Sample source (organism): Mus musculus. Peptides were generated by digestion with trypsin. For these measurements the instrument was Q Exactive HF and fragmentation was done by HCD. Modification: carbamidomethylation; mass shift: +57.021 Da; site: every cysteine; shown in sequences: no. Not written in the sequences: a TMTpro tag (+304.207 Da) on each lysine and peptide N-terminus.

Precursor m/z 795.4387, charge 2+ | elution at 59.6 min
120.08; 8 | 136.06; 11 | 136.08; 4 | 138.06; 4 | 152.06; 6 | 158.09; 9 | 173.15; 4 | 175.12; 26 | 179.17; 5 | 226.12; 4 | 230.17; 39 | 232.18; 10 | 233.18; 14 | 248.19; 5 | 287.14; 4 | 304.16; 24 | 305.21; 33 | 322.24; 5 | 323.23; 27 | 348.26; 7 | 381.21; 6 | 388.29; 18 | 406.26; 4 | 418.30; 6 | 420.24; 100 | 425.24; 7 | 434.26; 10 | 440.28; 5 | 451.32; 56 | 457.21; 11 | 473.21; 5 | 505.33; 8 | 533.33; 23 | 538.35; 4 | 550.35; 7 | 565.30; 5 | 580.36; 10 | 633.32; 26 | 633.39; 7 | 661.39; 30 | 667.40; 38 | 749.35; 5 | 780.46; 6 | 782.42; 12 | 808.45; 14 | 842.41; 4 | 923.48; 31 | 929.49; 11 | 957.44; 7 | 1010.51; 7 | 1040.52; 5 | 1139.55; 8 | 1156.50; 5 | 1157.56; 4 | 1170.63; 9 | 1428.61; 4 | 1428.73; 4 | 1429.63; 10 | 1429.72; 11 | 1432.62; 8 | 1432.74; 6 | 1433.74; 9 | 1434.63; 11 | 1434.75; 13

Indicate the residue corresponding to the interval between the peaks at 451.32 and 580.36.
Here the gap is 129.04, a match for glutamate (E) with its residue mass of 129.04.

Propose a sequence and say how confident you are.
DIQFDSEK
Probability correct: 0.99
Could also be: -

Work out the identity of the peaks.
y1 +K 451.32, y2 +E 580.36, y3 +S 667.40, y4 +D 782.42, y5 +F 929.49, y7 +IQ 1170.63, b1 +D 420.24, b2 +I 533.33, b3 +Q 661.39, b4 +F 808.45, b5 +D 923.48, b6 +S 1010.51, b7 +E 1139.55, y6-NH3 1040.52, a2 505.33, a3 633.39, a4 780.46, imm(F) 120.08, intact tag 305.21

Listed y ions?
y1, y2, y3, y4, y5 and y7.

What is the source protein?
Polyunsaturated fatty acid 5-lipoxygenase (Alox5, P48999), residues 167 to 174.

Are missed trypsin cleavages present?
No missed cleavages.

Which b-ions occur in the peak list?
b1, b2, b3, b4, b5, b6 and b7.